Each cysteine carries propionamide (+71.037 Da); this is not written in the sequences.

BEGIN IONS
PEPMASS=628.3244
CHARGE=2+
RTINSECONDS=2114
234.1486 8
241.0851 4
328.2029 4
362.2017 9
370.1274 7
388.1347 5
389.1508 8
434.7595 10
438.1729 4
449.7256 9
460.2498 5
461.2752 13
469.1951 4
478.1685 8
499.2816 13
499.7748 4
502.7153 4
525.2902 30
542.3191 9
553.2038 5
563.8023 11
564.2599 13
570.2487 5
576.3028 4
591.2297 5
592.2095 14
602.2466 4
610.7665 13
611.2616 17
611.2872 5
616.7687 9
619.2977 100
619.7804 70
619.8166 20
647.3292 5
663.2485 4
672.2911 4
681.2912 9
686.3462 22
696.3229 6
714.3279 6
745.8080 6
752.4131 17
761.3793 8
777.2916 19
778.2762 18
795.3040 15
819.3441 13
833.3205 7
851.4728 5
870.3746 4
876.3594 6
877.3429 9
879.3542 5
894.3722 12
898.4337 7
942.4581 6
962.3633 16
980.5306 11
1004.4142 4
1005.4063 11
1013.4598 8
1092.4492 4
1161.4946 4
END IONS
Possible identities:
1. EEEVNIPNRR	99%
Mods: none
Elemental formula: C51H86N18O19
Matched intensity: 22%
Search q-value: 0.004
Measured neutral mass: 1254.634 Da
Peptide ends: one end was not made by the enzyme
What each peak is: y4 at 542.3191; y5²⁺ at 328.2029; y7²⁺ at 434.7595; y8²⁺ at 499.2816; y9²⁺ at 563.8023; b3 at 388.1347; b6 at 714.3279; y4-NH3 at 525.2902; y6-NH3 at 752.4131; y8-NH3 at 980.5306; b2-H2O at 241.0851; b3-H2O at 370.1274; b4-H2O at 469.1951; b6-H2O at 696.3229; precursor-NH3²⁺ at 619.8166

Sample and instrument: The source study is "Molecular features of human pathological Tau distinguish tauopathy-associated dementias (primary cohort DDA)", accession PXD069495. The origin of the sample is Homo sapiens. Pathological Tau was isolated from post-mortem brains of people with different tauopathies (Alzheimer disease, familial AD, chronic traumatic encephalopathy, corticobasal degeneration, Pick's disease, progressive supranuclear palsy, dementia with Lewy bodies) and healthy controls to map disease-specific post-translational modifications. This subset holds data-dependent acquisition runs of sarkosyl-insoluble Tau fractions from Alzheimer disease and chronic traumatic encephalopathy cases. Sample details: material: cerebral cortex; clinical group: Alzheimer disease; extract: sarkosyl-insoluble fraction. Protease: trypsin. Measurements were performed with timsTOF Pro as the instrument.